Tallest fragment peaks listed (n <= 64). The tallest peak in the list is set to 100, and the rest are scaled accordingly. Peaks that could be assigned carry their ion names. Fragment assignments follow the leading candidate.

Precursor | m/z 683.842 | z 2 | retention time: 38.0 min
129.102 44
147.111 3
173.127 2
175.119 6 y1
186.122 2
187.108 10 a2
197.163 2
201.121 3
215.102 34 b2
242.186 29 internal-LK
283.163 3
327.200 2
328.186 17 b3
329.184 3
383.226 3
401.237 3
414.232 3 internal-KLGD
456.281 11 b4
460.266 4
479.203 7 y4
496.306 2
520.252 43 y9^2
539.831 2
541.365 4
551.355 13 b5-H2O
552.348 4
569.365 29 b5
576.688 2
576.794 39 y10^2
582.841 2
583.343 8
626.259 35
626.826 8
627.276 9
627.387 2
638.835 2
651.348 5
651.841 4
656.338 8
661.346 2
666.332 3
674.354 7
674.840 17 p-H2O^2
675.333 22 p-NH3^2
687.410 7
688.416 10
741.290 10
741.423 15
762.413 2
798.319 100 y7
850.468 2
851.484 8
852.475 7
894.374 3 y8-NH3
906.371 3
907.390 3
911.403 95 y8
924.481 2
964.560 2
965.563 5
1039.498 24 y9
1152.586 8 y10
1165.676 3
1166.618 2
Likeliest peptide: DVLKLGDFGSC(+57.02)R
Posterior probability: 0.99
Competing matches: -
Modifications: carbamidomethylation on C11
Elemental formula: C58H95N17O19S
Theoretical neutral mass: 1365.6711 Da
Bond coverage: 6 of 11
Neutral mass: 1365.669 Da
Stretches of unproven order: D1-V2, G6-F8, G9-C11

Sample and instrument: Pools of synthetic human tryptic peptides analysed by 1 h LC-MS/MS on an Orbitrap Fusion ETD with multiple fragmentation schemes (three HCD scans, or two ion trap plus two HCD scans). Sample details: run type: standard. Precursor fragmentation: HCD. The sample consists of synthetic peptides.